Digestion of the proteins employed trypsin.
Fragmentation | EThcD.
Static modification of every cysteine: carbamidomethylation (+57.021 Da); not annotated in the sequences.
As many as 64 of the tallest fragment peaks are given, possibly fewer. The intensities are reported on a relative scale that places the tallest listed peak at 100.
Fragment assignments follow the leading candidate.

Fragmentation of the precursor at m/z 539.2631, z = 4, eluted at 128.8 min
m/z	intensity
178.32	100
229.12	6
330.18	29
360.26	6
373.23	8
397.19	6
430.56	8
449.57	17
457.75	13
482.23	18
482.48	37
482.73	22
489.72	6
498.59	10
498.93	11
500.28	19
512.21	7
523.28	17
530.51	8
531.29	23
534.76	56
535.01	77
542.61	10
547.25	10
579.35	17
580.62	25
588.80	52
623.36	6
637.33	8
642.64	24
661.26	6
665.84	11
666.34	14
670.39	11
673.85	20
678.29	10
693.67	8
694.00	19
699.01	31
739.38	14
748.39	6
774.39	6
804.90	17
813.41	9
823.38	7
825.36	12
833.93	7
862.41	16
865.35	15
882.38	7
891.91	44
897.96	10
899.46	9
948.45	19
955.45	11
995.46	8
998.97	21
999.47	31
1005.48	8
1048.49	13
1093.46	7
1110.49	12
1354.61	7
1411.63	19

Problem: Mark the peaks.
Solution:
623.36	y5+
457.75	y8++
531.29	y9++
588.80	y10++
430.56	y11+++
673.85	y12++
449.57	y12+++
498.59	y13+++
580.62	y15+++
642.64	y16+++
482.23	y16++++
373.23	z3+
523.28	z9++
637.33	z11++
665.84	z12++
739.38	z13++
804.90	z14++
862.41	z15++
955.45	z16++
229.12	b2+
661.26	b5+
865.35	b7+
1093.46	b9+
547.25	c4+
678.29	c5+
825.36	c6+
882.38	c7+
995.46	c8+
1110.49	c9+
1354.61	c11+
1411.63	c12+
823.38	c14++
891.91	c15++
948.45	c16++
998.97	c17++
397.19	b3-H2O+
512.21	b4-H2O+
534.76	precursor-H2O++++
535.01	precursor-NH3++++
482.48	y16++++ isotope
482.73	y16++++ 2nd isotope
498.93	y13+++ isotope
666.34	z12++ isotope
999.47	c17++ isotope

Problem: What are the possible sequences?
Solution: EVWDMFGIDFPGHPHLTR (high, 99%)